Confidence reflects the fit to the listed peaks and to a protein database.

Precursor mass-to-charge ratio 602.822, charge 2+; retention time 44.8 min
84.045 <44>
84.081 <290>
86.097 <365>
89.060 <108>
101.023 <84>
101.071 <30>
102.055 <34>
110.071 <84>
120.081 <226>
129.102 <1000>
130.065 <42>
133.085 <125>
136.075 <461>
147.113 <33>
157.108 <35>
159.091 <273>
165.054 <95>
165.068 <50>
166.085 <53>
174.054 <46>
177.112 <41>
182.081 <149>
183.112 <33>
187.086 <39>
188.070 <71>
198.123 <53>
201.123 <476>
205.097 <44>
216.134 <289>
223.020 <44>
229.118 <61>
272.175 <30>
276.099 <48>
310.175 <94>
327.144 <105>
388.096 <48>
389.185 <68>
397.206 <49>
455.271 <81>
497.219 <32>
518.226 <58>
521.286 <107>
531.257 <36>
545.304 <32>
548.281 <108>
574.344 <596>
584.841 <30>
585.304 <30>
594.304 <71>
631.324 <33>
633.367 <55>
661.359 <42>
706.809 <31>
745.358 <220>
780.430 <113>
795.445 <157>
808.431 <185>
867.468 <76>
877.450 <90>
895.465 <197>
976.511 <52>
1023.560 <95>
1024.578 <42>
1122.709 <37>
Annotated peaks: 182.081 y1 +Y, 310.175 y2 +K, 397.206 y3 +S, 976.511 y7, 545.304 y8^2 +L, 229.118 b2 +DL, 548.281 b4 +YR, 661.359 b5 +I, 808.431 b6 +F, 895.465 b7 +S, 1023.560 b8 +K, 795.445 y6-H2O, 531.257 b4-NH3, 877.450 b7-H2O, 201.123 a2, 633.367 a5, 867.468 a7, 594.304 prec-NH3^2, 84.081 immonium K-NH3, 86.097 immonium L/I, 120.081 immonium F, 136.075 immonium Y
Peptide matches:
  DLYRIFSKY (confidence 99%)
Modifications: none | Molecular formula: C58H85N13O15 | Calculated monoisotopic mass: 1203.6288 Da | Intensity explained: 43% | Cleavages seen: 7 of 8 | Organism: Homo sapiens | Measured neutral mass: 1203.629 Da | Order not shown by the fragments: Y3-R4

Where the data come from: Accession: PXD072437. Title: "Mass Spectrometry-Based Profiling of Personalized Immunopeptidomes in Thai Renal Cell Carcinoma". Species: Homo sapiens. Experimental condition: material: kidney tumour tissue; clinical group: renal cell carcinoma; extract: HLA class I immunopeptides (W6/32 immunoprecipitation); fraction: 6. The peptides were not produced by a protease digestion step. Instrument used: Q Exactive HF.